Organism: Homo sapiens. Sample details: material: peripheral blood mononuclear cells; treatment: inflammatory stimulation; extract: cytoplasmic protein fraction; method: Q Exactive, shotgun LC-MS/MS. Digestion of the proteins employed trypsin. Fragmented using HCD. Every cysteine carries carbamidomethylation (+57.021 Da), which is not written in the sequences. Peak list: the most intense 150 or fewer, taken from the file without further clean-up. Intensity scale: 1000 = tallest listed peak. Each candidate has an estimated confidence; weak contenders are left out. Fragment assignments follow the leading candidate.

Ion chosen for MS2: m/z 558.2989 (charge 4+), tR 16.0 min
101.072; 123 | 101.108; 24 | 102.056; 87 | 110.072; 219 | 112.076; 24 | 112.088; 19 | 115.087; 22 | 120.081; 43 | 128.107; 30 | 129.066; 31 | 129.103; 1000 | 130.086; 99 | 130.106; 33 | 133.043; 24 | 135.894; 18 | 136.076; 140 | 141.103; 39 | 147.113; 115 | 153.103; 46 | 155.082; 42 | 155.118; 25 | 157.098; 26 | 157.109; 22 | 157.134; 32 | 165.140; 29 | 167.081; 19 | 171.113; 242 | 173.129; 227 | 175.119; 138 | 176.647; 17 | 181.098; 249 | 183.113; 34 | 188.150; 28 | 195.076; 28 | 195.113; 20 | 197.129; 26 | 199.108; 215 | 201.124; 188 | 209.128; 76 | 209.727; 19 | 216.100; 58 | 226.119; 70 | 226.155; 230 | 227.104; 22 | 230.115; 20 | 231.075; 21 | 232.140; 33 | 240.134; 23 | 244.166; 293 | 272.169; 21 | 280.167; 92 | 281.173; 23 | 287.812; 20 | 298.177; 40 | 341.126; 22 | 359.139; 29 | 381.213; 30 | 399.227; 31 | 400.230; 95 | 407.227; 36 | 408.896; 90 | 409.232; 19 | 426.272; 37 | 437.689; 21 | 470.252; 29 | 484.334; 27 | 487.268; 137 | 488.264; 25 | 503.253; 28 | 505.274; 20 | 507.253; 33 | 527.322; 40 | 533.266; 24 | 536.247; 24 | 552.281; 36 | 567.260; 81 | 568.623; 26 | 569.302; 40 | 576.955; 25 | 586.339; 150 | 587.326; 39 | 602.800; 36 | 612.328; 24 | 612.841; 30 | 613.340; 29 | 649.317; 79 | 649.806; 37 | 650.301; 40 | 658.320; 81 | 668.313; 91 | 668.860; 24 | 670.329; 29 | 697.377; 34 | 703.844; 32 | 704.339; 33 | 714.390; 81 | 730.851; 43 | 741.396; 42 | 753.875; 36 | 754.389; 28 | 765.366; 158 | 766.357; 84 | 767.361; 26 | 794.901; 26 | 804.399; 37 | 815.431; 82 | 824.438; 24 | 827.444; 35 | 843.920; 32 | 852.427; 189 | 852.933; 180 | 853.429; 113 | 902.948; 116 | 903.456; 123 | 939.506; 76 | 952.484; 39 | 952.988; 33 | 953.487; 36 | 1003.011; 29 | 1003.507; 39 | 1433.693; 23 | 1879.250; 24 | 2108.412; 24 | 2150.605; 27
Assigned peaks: 147.11 is y1 | 244.17 is y2 | 407.23 is y3 | 567.26 is y4 | 668.31 is y5 | 765.37 is y6 | 703.84 is y11²⁺ | 852.43 is y14²⁺ | 568.62 is y14³⁺ | 902.95 is y15²⁺ | 952.48 is y16²⁺ | 1003.01 is y17²⁺ | 226.16 is b2 | 426.27 is b4 | 527.32 is b5 | 129.10 is y1-H2O | 130.09 is y1-NH3 | 650.30 is y5-H2O | 794.90 is y13-H2O²⁺ | 843.92 is y14-NH3²⁺ | 209.13 is b2-NH3 | 101.11 is a1 | 280.17 is internal PTV-H2O | 298.18 is internal PTV | 341.13 is internal PTC-H2O | 359.14 is internal PTC | 399.23 is internal PTVT | 102.06 is E immonium | 112.09 is R-NH3 immonium | 133.04 is C(cam) immonium | 136.08 is Y immonium | 130.11 is y1-H2O M+1 | 281.17 is internal PTV-H2O M+1 | 704.34 is y11²⁺ M+1 | 852.93 is y14²⁺ M+1 | 853.43 is y14²⁺ M+2 | 903.46 is y15²⁺ M+1 | 952.99 is y16²⁺ M+1 | 953.49 is y16²⁺ M+2 | 1003.51 is y17²⁺ M+1
Top hit: KPTVTPTVNRENKPTCYPK, probability 0.99
Modifications: only the fixed ones
Elemental formula: C97H160N28O30S
Calculated mass: 2229.1576 Da
Intensity explained: 46%
Cleavages seen: 11 of 18